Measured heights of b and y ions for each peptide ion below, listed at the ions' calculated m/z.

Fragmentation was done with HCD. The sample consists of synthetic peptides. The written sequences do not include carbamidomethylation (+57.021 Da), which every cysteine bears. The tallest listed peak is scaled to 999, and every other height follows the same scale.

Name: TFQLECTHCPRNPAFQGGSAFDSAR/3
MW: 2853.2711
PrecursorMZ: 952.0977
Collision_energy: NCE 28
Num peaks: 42
175.119 135 y1
246.156 26 y2
249.123 217 b2
333.188 630 y3
377.180 439 y7++
377.182 439 b3
448.215 20 y4
490.266 141 b4
595.283 37 y5
619.309 92 b5
655.810 45 y13++
666.321 39 y6
715.819 68 b11++
753.353 32 y7
772.840 167 b12++
779.339 38 b6
790.882 28 y15++
810.374 58 y8
821.367 75 b13++
839.408 999 y16++
856.885 175 b14++
867.396 307 y9
919.424 873 y17++
930.419 202 b15++
987.953 426 y18++
994.449 131 b16++
995.454 238 y10
1017.446 130 b8
1022.959 43 b17++
1038.477 246 y19++
1118.492 453 y20++
1142.522 167 y11
1177.476 201 b9
1183.013 440 y21++
1213.560 47 y12
1239.556 385 y22++
1261.552 117 b22++
1303.585 154 y23++
1305.068 36 b23++
1310.612 115 y13
1424.655 28 y14
1544.673 26 b12

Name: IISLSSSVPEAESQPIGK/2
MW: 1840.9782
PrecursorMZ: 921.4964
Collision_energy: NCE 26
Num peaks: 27
147.113 10 y1
204.134 56 y2
227.175 77 b2
314.207 91 b3
317.218 5 y3
414.271 217 y4
427.292 17 b4
514.324 37 b5
528.272 16 y10++
542.330 14 y5
577.806 6 y11++
601.356 9 b6
621.322 6 y12++
629.362 58 y6
688.388 14 b7
758.404 32 y7
787.456 25 b8
829.441 35 y8
958.484 14 y9
1055.537 999 y10
1154.605 84 y11
1241.637 78 y12
1328.669 95 y13
1415.701 118 y14
1428.722 7 b14
1528.785 16 y15
1615.817 45 y16

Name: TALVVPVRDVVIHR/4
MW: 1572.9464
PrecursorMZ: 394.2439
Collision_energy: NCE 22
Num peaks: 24
156.593 4 y2++
173.092 187 b2
175.119 23 y1
213.135 10 y3++
262.669 4 y4++
286.176 32 b3
312.178 25 y2
364.221 130 y9+++
385.245 21 b4
397.244 90 y10+++
425.262 43 y3
430.266 10 y11+++
467.961 41 y12+++
476.285 4 b9++
484.313 5 b5
491.640 4 y13+++
497.301 14 y8++
524.330 14 y4
545.828 999 y9++
595.362 719 y10++
644.896 282 y11++
701.438 6 y12++
738.426 4 y6
1050.631 4 b10

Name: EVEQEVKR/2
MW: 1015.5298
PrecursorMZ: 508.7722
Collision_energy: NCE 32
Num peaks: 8
175.119 538 y1
229.118 299 b2
303.214 359 y2
394.717 584 y6++
402.282 307 y3
531.325 344 y4
659.383 603 y5
788.426 999 y6

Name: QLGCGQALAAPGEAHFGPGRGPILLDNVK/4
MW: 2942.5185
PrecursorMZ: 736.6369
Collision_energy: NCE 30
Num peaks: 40
147.113 60 y1
242.150 122 b2
246.181 17 y2
299.171 117 b3
360.224 88 y3
459.202 30 b4
475.251 14 y4
516.224 65 b5
540.639 40 y15+++
564.318 29 y16+++
588.335 11 y5
626.339 15 y18+++
639.880 26 y12++
644.282 38 b6
658.690 999 y19+++
668.391 110 y13++
682.369 355 y20+++
701.419 18 y6
706.048 173 y21+++
715.319 119 b7
741.925 131 y14++
743.743 154 y22+++
748.376 22 b23+++
767.422 109 y23+++
810.454 134 y15++
823.766 17 b25+++
828.403 41 b8
829.115 25 y25+++
845.973 90 y16++
899.440 42 b9
901.466 93 y27+++
910.494 23 y17++
939.005 123 y18++
970.477 29 b10
987.531 858 y19++
1023.050 200 y20++
1058.568 274 y21++
1115.111 82 y22++
1150.629 62 y23++
1335.774 22 y13

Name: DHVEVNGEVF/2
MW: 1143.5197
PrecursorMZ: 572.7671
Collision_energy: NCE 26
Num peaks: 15
166.086 392 y1
253.093 23 b2
265.155 195 y2
347.661 11 b6++
352.162 36 b3
376.172 43 b7++
440.693 98 b8++
481.204 76 b4
490.228 21 b9++
580.273 128 b5
664.330 5 y6
694.315 104 b6
751.337 138 b7
880.380 999 b8
979.448 363 b9

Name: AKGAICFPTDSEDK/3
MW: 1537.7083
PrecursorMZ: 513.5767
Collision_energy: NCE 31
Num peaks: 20
147.113 45 y1
200.139 45 b2
221.145 12 b5++
257.161 13 b3
262.140 105 y2
301.160 81 b6++
328.198 31 b4
374.694 6 b7++
391.182 22 y3
396.175 452 y7++
441.282 189 b5
469.709 33 y8++
478.214 142 y4
593.241 178 y5
601.313 464 b6
694.289 291 y6
748.381 172 b7
791.342 999 y7
938.410 91 y8
1098.441 6 y9

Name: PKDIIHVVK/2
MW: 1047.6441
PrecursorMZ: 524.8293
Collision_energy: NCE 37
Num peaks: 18
147.113 907 y1
226.155 563 b2
246.181 599 y2
341.182 389 b3
345.250 294 y3
352.708 918 b6++
402.242 355 b7++
454.266 175 b4
476.303 203 y8++
482.309 670 y4
567.350 149 b5
595.393 313 y5
704.409 472 b6
708.477 242 y6
803.477 251 b7
823.504 999 y7
902.546 67 b8
951.599 445 y8

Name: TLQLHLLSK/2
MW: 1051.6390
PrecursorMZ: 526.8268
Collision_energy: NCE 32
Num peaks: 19
147.113 237 y1
215.139 553 b2
234.145 366 y2
299.190 35 y5++
343.198 266 b3
347.229 203 y3
355.732 34 y6++
419.761 191 y7++
456.282 36 b4
460.313 240 y4
476.303 258 y8++
593.341 112 b5
597.372 574 y5
706.425 149 b6
710.456 673 y6
819.509 105 b7
838.515 999 y7
906.541 48 b8
951.599 26 y8

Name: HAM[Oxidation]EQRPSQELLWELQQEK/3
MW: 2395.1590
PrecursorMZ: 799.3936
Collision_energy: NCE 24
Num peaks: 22
147.113 345 y1
209.103 999 b2
276.155 296 y2
356.139 93 b3
404.214 246 y3
485.181 183 b4
605.767 286 b10++
645.357 384 y5
662.309 497 b11++
718.851 963 b12++
774.399 390 y6
811.891 332 b13++
876.412 810 b14++
932.954 271 b15++
956.500 255 y15++
960.479 565 y7
996.983 457 b16++
1061.013 165 b17++
1073.563 204 y8
1094.539 574 y17++
1125.534 176 b18++
1130.057 472 y18++

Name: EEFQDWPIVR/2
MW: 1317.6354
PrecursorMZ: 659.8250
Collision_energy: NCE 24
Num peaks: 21
175.119 159 y1
259.092 228 b2
274.187 91 y2
335.705 2 y5++
387.271 53 y3
406.161 64 b3
457.248 73 y7++
484.324 999 y4
530.782 290 y8++
534.219 32 b4
595.304 8 y9++
649.246 58 b5
670.404 459 y5
785.430 563 y6
835.326 54 b6
913.489 257 y7
932.378 2 b7
1045.463 3 b8
1060.557 199 y8
1144.531 11 b9
1189.600 2 y9